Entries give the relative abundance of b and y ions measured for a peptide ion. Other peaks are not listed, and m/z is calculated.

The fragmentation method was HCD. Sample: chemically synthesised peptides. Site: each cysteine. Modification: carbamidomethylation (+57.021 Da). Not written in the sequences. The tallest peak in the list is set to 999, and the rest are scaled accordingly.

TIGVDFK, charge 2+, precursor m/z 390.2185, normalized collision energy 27
147.113[95] y(1)
215.139[171] b(2)
294.181[280] y(2)
339.695[25] y(6)(2+)
409.208[65] y(3)
508.277[29] y(4)
565.298[999] y(5)
678.382[56] y(6)

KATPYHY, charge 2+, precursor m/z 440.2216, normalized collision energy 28
182.081[173] y(1)
200.139[120] b(2)
290.132[44] y(4)(2+)
301.187[112] b(3)
319.140[999] y(2)
340.656[37] y(5)(2+)
349.685[274] b(6)(2+)
482.203[232] y(3)
561.303[347] b(5)
579.256[744] y(4)
698.362[97] b(6)
751.341[527] y(6)

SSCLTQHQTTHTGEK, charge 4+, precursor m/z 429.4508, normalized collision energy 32
147.113[423] y(1)
175.071[482] b(2)
276.155[94] y(2)
286.145[143] y(5)(2+)
333.177[366] y(3)
335.102[59] b(3)
336.669[50] y(6)(2+)
346.837[38] y(9)(3+)
387.193[54] y(7)(2+)
423.206[256] y(11)(3+)
434.225[750] y(4)
451.222[44] y(8)(2+)
460.900[152] y(12)(3+)
514.244[137] y(13)(3+)
519.752[999] y(9)(2+)
571.283[365] y(5)
583.781[114] y(10)(2+)
634.305[913] y(11)(2+)
672.331[244] y(6)
690.847[486] y(12)(2+)
770.862[52] y(13)(2+)
773.379[515] y(7)
901.437[370] y(8)
1038.496[291] y(9)

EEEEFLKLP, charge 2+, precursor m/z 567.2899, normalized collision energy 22
116.071[999] y(1)
229.155[242] y(2)
357.250[136] y(3)
470.334[151] y(4)
875.487[139] y(7)
905.425[219] b(7)
1018.509[922] b(8)

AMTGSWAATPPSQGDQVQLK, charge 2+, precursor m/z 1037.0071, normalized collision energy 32
147.113[12] y(1)
203.085[19] b(2)
260.197[34] y(2)
388.255[33] y(3)
448.186[29] b(5)
487.324[30] y(4)
598.817[88] y(11)(2+)
615.382[85] y(5)
634.265[28] b(6)
705.302[26] b(7)
730.409[20] y(6)
776.340[24] b(8)
787.431[74] y(7)
877.387[24] b(9)
915.489[15] y(8)
974.440[11] b(10)
1002.521[76] y(9)
1099.574[126] y(10)
1196.627[999] y(11)
1297.675[163] y(12)
1368.712[78] y(13)
1439.749[85] y(14)

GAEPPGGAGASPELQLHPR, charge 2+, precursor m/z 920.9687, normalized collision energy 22
129.066[3] b(2)
258.108[5] b(3)
272.172[47] y(2)
355.161[5] b(4)
409.231[18] y(3)
566.257[5] b(7)
637.294[28] b(8)
650.373[11] y(5)
694.315[3] b(9)
743.892[13] y(15)(2+)
763.457[4] y(6)
765.353[18] b(10)
792.418[999] y(16)(2+)
852.385[18] b(11)
856.939[54] y(17)(2+)
989.553[39] y(8)
1076.585[36] y(9)
1147.622[7] y(10)
1191.564[6] b(14)
1204.643[35] y(11)
1275.680[16] y(12)
1319.623[4] b(15)
1332.702[12] y(13)
1432.707[7] b(16)
1486.776[40] y(15)
1569.766[39] b(17)
1583.829[6] y(16)

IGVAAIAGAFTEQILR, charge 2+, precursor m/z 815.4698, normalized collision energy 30
171.113[88] b(2)
175.119[50] y(1)
270.181[109] b(3)
341.218[155] b(4)
412.255[338] b(5)
525.340[102] b(6)
596.377[81] b(7)
658.388[78] y(5)
759.436[66] y(6)
906.504[232] y(7)
977.541[187] y(8)
1034.563[842] y(9)
1105.600[999] y(10)
1218.684[470] y(11)
1289.721[190] y(12)